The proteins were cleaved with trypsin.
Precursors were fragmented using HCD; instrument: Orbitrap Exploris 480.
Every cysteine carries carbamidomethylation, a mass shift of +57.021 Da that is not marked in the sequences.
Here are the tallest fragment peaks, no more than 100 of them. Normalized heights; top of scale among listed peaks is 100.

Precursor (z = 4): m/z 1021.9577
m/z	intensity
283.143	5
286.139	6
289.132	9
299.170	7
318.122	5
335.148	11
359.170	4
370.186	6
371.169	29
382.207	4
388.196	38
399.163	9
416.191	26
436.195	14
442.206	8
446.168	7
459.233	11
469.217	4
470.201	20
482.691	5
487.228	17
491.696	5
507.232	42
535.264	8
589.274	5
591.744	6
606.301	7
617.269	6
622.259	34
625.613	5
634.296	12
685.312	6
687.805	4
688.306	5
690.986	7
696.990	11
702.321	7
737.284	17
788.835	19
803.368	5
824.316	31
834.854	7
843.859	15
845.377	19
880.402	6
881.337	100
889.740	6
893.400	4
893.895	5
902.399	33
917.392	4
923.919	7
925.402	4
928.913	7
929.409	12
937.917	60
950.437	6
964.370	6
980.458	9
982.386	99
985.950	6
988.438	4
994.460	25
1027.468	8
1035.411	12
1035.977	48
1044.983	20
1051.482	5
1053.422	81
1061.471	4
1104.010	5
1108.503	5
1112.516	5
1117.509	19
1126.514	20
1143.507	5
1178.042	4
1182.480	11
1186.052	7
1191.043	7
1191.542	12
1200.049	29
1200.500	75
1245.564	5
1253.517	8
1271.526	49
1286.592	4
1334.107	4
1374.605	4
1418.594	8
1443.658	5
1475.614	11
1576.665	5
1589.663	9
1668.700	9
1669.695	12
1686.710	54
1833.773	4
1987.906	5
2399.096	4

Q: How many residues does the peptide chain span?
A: Number of residues: 37.

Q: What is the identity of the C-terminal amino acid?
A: Arginine (R)

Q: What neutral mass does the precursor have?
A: It comes to 4083.802 Da, via (m/z − 1.00728) × 4.

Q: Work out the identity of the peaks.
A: y2 +CR 335.148, y3 +T 436.195, y4 +A 507.232, y5 +D 622.259, y6 +D 737.284, y7 +S 824.316, y8 +G 881.337, y9 +T 982.386, y9++ 491.696, y10 +A 1053.422, y11 +F 1200.500, y12 +A 1271.526, y13 +F 1418.594, y14 +G 1475.614, y15 +N 1589.663, y16 +P 1686.710, y16++ 843.859, y17 +F 1833.773, y17++ 917.392, b3 +DGI 286.139, b4 +C 446.168, b6 +KQ 702.321, b7 +T 803.368, b8 +F 950.437, b9 +T 1051.482, b10 +G 1108.503, b11 +H 1245.564, b12 +E 1374.605, b12++ 687.805, b14 +SD 1576.665, b14++ 788.835, b15++ +I 845.377, b16++ +N 902.399, b17++ +A 937.917, b17+++ 625.613, b18 +I 1987.906, b18++ 994.460, b19++ +T 1044.983, b19+++ 696.990, b20++ +Y 1126.514, b21 +F 2399.096, b21++ 1200.049, b24++ +PNG 1334.107, b24+++ 889.740, y2-NH3 318.122, y9-H2O 964.370, y9-H2O++ 482.691, y10-H2O 1035.411, y11-H2O 1182.480, y11-H2O++ 591.744, y12-H2O 1253.517, y16-H2O 1668.700, y16-NH3 1669.695, y16-H2O++ 834.854, b16-H2O++ 893.400, b17-H2O++ 928.913, b17-NH3++ 929.409, b18-NH3++ 985.950, b19-H2O++ 1035.977, b20-H2O++ 1117.509, b21-H2O++ 1191.043, b21-NH3++ 1191.542, internal CK 289.132, internal INA 299.170, internal FPN 359.170, internal FPNG 416.191, internal GICK 459.233, internal PNGFA 487.228, internal PNGFAF 634.296, b12++ isotope 688.306, b16-H2O++ isotope 893.895

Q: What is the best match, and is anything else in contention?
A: DGICKQTFTGHESDINAITYFPNGFAFATGSDDATCR
Probability: 0.99

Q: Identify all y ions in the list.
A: y2, y3, y4, y5, y6, y7, y8, y9, y10, y11, y12, y13, y14, y15, y16 and y17.

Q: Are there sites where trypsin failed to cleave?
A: Cleavage did not occur after K5; the total is 1.

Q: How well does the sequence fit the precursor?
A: From the calculated m/z, 1021.9574, an error of +0.3 ppm follows.